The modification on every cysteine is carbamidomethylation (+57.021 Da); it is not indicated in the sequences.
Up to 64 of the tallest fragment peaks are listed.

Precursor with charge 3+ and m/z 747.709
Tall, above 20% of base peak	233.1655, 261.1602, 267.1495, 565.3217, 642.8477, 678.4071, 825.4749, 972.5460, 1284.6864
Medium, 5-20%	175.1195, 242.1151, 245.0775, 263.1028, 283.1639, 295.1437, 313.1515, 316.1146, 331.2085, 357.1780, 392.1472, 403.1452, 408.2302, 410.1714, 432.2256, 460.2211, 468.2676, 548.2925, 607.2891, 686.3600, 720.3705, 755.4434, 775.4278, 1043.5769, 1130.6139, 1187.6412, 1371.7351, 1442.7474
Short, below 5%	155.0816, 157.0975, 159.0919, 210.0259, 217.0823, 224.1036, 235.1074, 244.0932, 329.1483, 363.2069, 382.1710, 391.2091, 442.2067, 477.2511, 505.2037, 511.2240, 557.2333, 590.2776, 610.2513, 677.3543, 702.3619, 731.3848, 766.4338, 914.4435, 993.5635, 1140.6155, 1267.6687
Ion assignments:
175.12  y1+ +R
331.21  y3+ +GV
468.27  y4+ +H
565.32  y5+ +P
283.16  y5++
678.41  y6+ +L
825.47  y7+ +F
972.55  y8+ +F
1043.58  y9+ +A
1130.61  y10+ +S
1187.64  y11+ +G
1284.69  y12+ +P
642.85  y12++
1371.74  y13+ +S
686.36  y13++
1442.75  y14+ +A
261.16  b2+ +LF
408.23  b3+ +F
548.29  y5-NH3+
1267.67  y12-NH3+
677.35  y13-H2O++
233.17  a2+
155.08  internal-PG
157.10  internal-GV
217.08  internal-DE-CO
224.10  internal-SPG-H2O
235.11  internal-FD-CO
242.12  internal-SPG
245.08  internal-DE
263.10  internal-FD
267.15  internal-FF-CO
295.14  internal-FF
313.15  internal-ASPG
316.11  internal-DEA
329.15  internal-SPGS
391.21  internal-PHGV
392.15  internal-FDE
403.15  internal-DEAS
410.17  internal-FFD
460.22  internal-PGSAF
607.29  internal-PGSAFF
Proposed sequence: LFFFDEASPGSAFFLPHGVR, 99%
Mods: none | Chemical formula: C109H149N25O27 | Calculated mass: 2240.1055 Da | Observed mass: 2240.105 Da | Order taken from the database: L1-F2, F4-E6, G18-V19

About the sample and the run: The sample was obtained from Fusarium graminearum. The proteins had been digested by trypsin. These spectra were measured on Q Exactive.